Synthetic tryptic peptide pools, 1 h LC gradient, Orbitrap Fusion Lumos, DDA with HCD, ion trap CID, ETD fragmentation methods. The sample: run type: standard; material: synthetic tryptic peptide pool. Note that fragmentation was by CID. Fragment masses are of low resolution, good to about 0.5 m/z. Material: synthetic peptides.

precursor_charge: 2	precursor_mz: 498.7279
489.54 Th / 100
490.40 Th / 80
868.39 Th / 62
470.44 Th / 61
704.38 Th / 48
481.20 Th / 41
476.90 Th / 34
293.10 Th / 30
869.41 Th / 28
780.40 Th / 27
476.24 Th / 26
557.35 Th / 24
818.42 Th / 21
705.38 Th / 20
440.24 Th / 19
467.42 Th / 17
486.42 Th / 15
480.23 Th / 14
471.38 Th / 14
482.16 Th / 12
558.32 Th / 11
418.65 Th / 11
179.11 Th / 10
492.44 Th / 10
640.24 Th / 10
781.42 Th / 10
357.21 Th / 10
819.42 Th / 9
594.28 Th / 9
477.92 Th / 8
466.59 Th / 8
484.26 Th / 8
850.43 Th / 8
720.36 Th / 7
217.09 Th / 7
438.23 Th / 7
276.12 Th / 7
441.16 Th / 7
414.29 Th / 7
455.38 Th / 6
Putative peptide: KVEEAFNC(cam), probability 0.99
Molecular formula: C42H65N11O15S
Precursor error: +3.0 ppm
Bonds covered: 6 of 7
Measured neutral mass: 995.441 Da
Specificity: one end was not made by the enzyme
Order not fixed by the main ion series: V2-E3
Fragment matches:
179.11  y1
276.12  y2-NH3
293.10  y2
357.21  b3
440.24  y3
441.16  y3 isotope
486.42  b4
489.54  precursor-H2O^2
557.35  b5
558.32  b5 isotope
640.24  y5
704.38  b6
705.38  b6 isotope
818.42  b7
819.42  b7 isotope
850.43  y7-H2O
868.39  y7
869.41  y7 isotope